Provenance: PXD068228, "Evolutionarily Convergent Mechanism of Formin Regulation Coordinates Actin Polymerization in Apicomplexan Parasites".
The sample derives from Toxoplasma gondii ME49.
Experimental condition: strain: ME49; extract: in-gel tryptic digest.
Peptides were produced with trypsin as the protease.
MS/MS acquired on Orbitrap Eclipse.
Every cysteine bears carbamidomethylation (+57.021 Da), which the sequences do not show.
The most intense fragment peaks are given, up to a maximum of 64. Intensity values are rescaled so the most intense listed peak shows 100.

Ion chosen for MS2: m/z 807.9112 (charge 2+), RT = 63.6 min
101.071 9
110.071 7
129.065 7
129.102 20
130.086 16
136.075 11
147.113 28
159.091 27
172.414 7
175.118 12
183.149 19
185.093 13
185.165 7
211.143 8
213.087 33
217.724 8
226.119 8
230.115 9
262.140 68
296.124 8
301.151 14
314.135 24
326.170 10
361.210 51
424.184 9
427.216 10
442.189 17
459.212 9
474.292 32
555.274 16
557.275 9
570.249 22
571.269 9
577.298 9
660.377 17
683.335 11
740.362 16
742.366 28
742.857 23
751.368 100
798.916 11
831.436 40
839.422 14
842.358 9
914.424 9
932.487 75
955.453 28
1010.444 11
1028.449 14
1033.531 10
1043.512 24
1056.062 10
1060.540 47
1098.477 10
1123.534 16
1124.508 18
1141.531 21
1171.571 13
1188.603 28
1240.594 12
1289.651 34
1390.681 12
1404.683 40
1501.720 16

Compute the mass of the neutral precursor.
1613.808 Da. Working: subtract the proton mass 1.00728 from the m/z, then multiply by 2.

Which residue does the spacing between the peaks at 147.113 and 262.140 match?
For a gap of 115.027, the match is aspartate (D), with residue mass 115.027.

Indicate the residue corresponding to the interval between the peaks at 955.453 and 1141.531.
Observed difference: 186.078. Matching residue: tryptophan (W). Residue mass: 186.079.

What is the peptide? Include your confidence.
IPDTQQTGNWLVDK (high, 99%)

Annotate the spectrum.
{"immonium Q": 101.071, "y1-H2O": 129.102, "y1-NH3": 130.086, "y1": 147.113, "immonium W": 159.091, "a2": 183.149, "internal-PD-CO": 185.093, "b2": 211.143, "internal-PD": 213.087, "internal-TQ": 230.115, "y2": 262.140, "internal-PDT-H2O": 296.124, "internal-PDT": 314.135, "b3": 326.170, "y3": 361.210, "b4": 427.216, "y4": 474.292, "b5": 555.274, "internal-PDTQQ": 570.249, "y5": 660.377, "b6": 683.335, "y13-H2O 2+": 742.366, "y13-NH3 2+": 742.857, "y13 2+": 751.368, "p-H2O 2+": 798.916, "y7": 831.436, "y8": 932.487, "b9": 955.453, "y9-NH3": 1043.512, "y9": 1060.540, "b10-H2O": 1123.534, "b10-NH3": 1124.508, "b10": 1141.531, "y10-NH3": 1171.571, "y10": 1188.603, "y11": 1289.651, "y12": 1404.683, "y13": 1501.720}

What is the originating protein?
Uncharacterized protein (TGME49_235340, S8EWI7), residues 525 to 538.